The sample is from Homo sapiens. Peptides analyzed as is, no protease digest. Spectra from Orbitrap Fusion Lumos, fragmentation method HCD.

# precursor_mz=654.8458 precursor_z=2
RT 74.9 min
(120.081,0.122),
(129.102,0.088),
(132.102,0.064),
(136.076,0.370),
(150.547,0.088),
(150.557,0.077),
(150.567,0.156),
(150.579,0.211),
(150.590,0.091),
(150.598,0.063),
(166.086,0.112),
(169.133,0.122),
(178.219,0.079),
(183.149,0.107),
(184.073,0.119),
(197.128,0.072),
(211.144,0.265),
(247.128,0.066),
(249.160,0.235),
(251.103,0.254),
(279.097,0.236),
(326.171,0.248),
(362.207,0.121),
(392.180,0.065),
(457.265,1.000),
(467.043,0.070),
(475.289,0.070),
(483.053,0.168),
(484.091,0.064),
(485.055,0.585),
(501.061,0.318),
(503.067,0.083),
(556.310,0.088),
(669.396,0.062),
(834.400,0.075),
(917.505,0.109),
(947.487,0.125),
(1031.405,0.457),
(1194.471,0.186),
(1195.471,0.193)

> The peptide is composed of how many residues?
Its length is 11 residues.

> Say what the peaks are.
166.09: y1 +F, 362.21: y3 +PV, 475.29: y4 +L, 917.51: y8, 279.10: b2 +DY, 392.18: b3 +I, 834.40: b7, 947.49: b8 +L, 251.10: a2, 120.08: imm F, 136.08: imm Y

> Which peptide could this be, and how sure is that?
- DYIAEKNLPVF 99%

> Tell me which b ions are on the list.
b2, b3, b7 and b8.

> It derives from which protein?
Exocyst complex component 7 (EXOC7, Q9UPT5), residues 628 to 638.